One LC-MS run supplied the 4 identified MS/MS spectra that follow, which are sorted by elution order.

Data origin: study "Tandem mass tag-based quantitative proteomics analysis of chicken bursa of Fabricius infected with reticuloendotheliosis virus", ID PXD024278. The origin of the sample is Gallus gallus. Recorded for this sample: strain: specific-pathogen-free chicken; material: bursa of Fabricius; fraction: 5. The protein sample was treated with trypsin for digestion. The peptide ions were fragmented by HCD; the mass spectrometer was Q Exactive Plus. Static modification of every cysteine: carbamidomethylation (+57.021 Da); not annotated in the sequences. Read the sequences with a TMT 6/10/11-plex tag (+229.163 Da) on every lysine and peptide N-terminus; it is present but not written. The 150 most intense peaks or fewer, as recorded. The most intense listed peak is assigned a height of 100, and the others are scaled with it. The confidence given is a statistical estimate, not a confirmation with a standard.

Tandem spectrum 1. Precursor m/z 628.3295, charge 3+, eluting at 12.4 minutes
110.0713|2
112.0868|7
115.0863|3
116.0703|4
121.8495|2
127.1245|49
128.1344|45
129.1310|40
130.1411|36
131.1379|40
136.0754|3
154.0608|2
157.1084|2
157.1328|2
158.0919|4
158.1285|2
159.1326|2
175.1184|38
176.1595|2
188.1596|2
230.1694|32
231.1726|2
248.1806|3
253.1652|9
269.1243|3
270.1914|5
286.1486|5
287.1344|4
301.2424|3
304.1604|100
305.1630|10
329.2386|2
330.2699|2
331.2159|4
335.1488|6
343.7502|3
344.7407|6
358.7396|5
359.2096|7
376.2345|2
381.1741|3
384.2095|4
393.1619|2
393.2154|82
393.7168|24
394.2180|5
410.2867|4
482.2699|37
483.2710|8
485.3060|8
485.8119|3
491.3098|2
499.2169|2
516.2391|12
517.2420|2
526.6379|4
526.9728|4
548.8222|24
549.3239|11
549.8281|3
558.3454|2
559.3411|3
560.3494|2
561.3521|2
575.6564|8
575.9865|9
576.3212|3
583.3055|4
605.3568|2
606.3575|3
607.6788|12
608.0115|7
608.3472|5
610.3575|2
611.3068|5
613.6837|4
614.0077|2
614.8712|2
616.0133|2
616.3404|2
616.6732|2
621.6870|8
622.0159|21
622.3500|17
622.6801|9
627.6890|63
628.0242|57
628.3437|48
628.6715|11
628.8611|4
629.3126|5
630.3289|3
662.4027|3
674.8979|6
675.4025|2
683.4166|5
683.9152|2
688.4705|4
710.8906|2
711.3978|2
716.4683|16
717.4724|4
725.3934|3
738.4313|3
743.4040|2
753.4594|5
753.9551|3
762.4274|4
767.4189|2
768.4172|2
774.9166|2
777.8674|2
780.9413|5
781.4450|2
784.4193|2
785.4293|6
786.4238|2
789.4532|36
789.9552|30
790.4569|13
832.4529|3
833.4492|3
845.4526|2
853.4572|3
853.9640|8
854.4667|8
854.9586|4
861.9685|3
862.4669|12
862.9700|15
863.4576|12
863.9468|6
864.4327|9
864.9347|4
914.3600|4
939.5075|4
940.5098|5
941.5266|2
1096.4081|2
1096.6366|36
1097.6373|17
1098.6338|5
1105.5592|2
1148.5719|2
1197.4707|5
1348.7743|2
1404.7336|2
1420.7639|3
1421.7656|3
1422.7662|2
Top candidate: VKPADEGTYECR
Probability correct: 0.90
Monoisotopic mass: 1881.9660 Da
Error: +0.3 ppm
Share of listed intensity explained: 24%
Bonds covered: 6 of 11
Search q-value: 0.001
Neutral mass: 1881.967 Da
Labelled peaks:
  112.0868 imm(R-NH3)
  127.1245 reporter
  128.1344 reporter
  129.1310 reporter
  130.1411 reporter
  131.1379 reporter
  136.0754 imm(Y)
  157.1084 y_1-H2O
  158.0919 y_1-NH3
  175.1184 y_1
  230.1694 whole tag
  231.1726 whole tag 13C
  301.2424 a_1
  329.2386 b_1
  335.1488 y_2
  343.7502 b_2++
  393.1619 y_6++
  485.3060 b_5++
  485.8119 b_5++ 13C
  774.9166 b_10++
  777.8674 y_11++
  914.3600 y_7
  1197.4707 y_10

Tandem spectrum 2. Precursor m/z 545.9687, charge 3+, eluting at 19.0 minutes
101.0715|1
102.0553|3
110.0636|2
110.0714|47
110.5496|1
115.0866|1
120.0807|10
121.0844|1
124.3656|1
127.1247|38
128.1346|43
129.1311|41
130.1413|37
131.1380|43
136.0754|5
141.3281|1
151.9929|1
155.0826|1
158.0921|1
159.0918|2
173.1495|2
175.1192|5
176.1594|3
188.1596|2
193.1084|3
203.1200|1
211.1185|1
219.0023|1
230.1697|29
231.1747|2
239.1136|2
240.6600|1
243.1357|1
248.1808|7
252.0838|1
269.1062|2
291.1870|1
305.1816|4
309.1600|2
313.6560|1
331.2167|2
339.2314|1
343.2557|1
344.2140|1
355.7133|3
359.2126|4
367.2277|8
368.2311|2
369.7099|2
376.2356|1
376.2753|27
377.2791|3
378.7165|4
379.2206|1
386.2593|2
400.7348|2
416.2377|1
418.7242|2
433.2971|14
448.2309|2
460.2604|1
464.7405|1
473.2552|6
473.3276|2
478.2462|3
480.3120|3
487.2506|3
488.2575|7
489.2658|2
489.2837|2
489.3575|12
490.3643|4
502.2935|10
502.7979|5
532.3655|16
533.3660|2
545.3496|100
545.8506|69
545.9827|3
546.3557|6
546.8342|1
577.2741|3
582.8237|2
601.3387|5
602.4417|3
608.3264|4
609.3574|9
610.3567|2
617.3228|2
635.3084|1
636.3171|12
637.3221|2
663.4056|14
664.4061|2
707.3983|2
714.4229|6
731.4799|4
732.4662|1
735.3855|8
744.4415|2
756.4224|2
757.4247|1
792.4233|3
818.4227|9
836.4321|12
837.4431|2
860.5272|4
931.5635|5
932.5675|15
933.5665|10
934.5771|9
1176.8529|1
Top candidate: DAGYVTHMVGK
Probability correct: 0.99
Monoisotopic mass: 1634.8856 Da
Error: -0.8 ppm
Share of listed intensity explained: 51%
Bonds covered: 9 of 10
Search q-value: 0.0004
Neutral mass: 1634.884 Da
Labelled peaks:
  110.0714 imm(H)
  127.1247 reporter
  128.1346 reporter
  129.1311 reporter
  130.1413 reporter
  131.1380 reporter
  136.0754 imm(Y)
  211.1185 int TH-CO
  230.1697 whole tag
  231.1747 whole tag 13C
  239.1136 int TH
  269.1062 int HM
  376.2753 y_1
  377.2791 y_1 13C
  400.7348 y_5++
  416.2377 b_2
  433.2971 y_2
  473.2552 b_3
  478.2462 b_7-H2O++
  487.2506 b_7++
  532.3655 y_3
  533.3660 y_3 13C
  608.3264 a_4
  636.3171 b_4
  637.3221 b_4 13C
  663.4056 y_4
  664.4061 y_4 13C
  735.3855 b_5
  818.4227 b_6-H2O
  836.4321 b_6
  837.4431 b_6 13C

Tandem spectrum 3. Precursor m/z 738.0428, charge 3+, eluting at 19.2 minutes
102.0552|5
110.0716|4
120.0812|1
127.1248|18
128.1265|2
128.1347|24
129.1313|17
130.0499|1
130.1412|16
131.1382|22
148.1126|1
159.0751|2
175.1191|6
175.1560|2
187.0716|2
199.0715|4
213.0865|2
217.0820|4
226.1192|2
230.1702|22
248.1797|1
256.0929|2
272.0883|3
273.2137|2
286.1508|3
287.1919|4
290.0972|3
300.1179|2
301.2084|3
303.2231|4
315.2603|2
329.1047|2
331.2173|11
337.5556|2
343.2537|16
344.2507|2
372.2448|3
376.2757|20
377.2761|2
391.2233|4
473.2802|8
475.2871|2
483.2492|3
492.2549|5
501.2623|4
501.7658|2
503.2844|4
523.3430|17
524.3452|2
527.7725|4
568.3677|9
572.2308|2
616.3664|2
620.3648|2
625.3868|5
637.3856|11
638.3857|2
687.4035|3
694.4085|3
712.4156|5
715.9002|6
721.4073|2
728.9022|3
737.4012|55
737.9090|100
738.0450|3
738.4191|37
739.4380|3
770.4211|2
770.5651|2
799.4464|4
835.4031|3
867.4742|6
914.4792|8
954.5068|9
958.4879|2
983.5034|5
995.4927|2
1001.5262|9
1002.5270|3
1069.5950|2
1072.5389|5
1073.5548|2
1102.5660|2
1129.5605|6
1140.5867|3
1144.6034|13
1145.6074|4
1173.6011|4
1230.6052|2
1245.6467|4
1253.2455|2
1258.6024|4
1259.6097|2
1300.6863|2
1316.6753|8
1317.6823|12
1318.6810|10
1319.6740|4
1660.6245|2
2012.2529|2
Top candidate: LPQGSSDSAGESETNFK
Probability correct: 0.99
Monoisotopic mass: 2211.1061 Da
Error: +0.2 ppm
Share of listed intensity explained: 45%
Bonds covered: 14 of 16
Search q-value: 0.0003
Neutral mass: 2211.107 Da
Labelled peaks:
  102.0552 imm(E)
  120.0812 imm(F)
  127.1248 reporter
  128.1265 reporter
  128.1347 reporter
  129.1313 reporter
  130.1412 reporter
  131.1382 reporter
  159.0751 int SA
  187.0716 int GE
  199.0715 int ES-H2O
  217.0820 int ES
  226.1192 int PQ
  230.1702 whole tag
  272.0883 int SSD-H2O
  290.0972 int SSD
  315.2603 a_1
  343.2537 b_1
  376.2757 y_1
  377.2761 y_1 13C
  523.3430 y_2
  524.3452 y_2 13C
  568.3677 b_3
  572.2308 int PQGSSD
  620.3648 y_3-NH3
  625.3868 b_4
  637.3856 y_3
  638.3857 y_3 13C
  694.4085 b_5-H2O
  712.4156 b_5
  721.4073 y_4-NH3
  738.0450 p+++
  799.4464 b_6
  867.4742 y_5
  914.4792 b_7
  954.5068 y_6
  983.5034 b_8-H2O
  1001.5262 b_8
  1002.5270 b_8 13C
  1072.5389 b_9
  1129.5605 b_10
  1140.5867 y_8
  1230.6052 a_11
  1258.6024 b_11
  1259.6097 b_11 13C

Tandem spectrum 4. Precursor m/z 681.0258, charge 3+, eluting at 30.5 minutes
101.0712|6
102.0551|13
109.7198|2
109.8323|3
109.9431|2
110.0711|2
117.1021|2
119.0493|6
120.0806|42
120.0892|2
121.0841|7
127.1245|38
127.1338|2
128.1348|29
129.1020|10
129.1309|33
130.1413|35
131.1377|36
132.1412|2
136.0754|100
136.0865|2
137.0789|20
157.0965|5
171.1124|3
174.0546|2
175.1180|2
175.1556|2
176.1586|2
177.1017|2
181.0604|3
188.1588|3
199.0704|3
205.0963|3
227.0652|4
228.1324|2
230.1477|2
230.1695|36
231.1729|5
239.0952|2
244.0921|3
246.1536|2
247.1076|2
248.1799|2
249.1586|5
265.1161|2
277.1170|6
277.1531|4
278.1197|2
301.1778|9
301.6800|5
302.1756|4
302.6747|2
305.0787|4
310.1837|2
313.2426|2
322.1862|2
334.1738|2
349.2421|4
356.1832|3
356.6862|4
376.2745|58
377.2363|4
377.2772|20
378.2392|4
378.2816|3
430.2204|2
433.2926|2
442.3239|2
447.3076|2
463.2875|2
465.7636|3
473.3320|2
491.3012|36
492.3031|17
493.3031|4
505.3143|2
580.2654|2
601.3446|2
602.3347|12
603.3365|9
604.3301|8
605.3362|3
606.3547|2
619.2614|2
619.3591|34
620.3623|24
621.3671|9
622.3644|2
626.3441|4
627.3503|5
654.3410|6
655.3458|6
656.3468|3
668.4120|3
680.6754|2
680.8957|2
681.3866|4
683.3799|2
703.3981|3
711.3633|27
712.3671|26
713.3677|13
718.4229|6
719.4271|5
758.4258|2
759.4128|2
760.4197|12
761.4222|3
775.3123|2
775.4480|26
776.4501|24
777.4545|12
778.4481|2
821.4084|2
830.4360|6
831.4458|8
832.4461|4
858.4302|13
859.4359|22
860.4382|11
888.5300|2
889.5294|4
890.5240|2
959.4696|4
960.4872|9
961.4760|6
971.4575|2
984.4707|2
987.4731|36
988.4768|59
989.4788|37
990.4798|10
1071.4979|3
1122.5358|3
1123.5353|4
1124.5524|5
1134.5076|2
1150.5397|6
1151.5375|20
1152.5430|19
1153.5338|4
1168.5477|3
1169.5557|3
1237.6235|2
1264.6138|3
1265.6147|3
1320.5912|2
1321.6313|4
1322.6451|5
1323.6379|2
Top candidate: TCLVGLPSYQLEEFR
Probability correct: 0.99
Monoisotopic mass: 2040.0553 Da
Error: +0.1 ppm
Share of listed intensity explained: 38%
Bonds covered: 10 of 14
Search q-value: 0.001
Neutral mass: 2040.056 Da
Labelled peaks:
  101.0712 imm(Q)
  102.0551 imm(E)
  120.0806 imm(F)
  121.0841 imm(F) 13C
  127.1245 reporter
  127.1338 reporter
  128.1348 reporter
  129.1309 reporter
  130.1413 reporter
  131.1377 reporter
  132.1412 reporter 13C
  136.0754 imm(Y)
  137.0789 imm(Y) 13C
  175.1180 y_1
  230.1695 whole tag
  231.1729 whole tag 13C
  322.1862 y_2
  580.2654 y_4
  604.3301 b_3
  605.3362 b_3 13C
  703.3981 b_4
  760.4197 b_5
  761.4222 b_5 13C
  821.4084 y_6
  984.4707 y_7
  1071.4979 y_8
  1150.5397 y_9-H2O
  1151.5375 y_9-NH3
  1152.5430 y_9-NH3 13C
  1168.5477 y_9
  1169.5557 y_9 13C
  1264.6138 y_10-NH3
  1265.6147 y_10-NH3 13C
  1321.6313 y_11-NH3
  1322.6451 y_11-NH3 13C
  1323.6379 y_11-NH3 13C2